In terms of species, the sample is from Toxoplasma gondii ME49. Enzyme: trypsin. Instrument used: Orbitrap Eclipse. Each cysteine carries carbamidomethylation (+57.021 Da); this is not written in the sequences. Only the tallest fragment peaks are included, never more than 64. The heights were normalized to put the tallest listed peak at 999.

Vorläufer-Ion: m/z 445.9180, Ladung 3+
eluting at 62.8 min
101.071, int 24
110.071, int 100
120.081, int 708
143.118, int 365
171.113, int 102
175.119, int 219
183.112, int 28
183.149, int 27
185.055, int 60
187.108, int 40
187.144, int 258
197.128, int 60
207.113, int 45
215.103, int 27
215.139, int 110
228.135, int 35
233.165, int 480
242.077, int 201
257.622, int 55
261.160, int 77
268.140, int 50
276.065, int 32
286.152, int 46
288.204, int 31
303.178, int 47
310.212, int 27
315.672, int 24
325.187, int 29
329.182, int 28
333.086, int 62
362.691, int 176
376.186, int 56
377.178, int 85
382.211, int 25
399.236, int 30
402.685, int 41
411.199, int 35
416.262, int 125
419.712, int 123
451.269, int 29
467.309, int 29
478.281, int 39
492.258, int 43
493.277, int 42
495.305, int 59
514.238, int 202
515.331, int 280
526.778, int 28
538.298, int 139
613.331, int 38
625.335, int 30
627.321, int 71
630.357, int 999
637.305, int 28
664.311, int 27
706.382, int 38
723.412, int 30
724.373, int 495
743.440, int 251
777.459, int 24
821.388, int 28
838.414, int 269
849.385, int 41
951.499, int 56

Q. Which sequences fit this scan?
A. GLLTINPLHSDR
Confidence: 0.99

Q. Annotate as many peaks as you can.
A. {"Imm-H": 110.071, "a2": 143.118, "b2": 171.113, "y1": 175.119, "y4^2+": 257.622, "int INP": 325.187, "int TIN": 329.182, "y6^2+": 362.691, "y3": 377.178, "y7-NH3^2+": 411.199, "y7^2+": 419.712, "y4": 514.238, "y9^2+": 526.778, "y5": 627.321, "y6": 724.373, "y7-NH3": 821.388, "y7": 838.414, "y8": 951.499}
Apparently also in the isolation window: FLDVLQR, charge 2, m/z 445.76; its peaks: b2 261.160, y2 303.178, b3 376.186, y3 416.262, y4 515.331, y5 630.357, y6 743.440